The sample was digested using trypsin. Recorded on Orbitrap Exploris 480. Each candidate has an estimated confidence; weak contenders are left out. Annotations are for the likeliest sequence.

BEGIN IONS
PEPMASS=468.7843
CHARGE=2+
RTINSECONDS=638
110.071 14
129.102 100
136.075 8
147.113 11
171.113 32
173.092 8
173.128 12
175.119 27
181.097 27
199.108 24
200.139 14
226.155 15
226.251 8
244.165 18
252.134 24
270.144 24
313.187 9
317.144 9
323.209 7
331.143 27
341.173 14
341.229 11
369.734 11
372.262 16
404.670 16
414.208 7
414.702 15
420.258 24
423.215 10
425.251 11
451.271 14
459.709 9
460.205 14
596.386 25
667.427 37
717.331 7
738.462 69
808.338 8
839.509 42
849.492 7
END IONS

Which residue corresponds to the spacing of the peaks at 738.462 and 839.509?
Gap: 101.047 | Match: threonine (T) | Residue mass: 101.048

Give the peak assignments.
175.119 is y1 +R; 596.386 is y5; 667.427 is y6 +A; 738.462 is y7 +A; 369.734 is y7 2+; 839.509 is y8 +T; 420.258 is y8 2+; 199.108 is b2 +PT; 270.144 is b3 +A; 181.097 is b2-H2O; 252.134 is b3-H2O; 451.271 is b5-H2O; 171.113 is a2; 173.092 is int. TA; 200.139 is int. AK; 226.155 is int. KP; 323.209 is int. KPP

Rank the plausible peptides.
PTAAKPPVR (secure, 99%)

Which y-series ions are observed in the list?
y1, y5, y6, y7 and y8.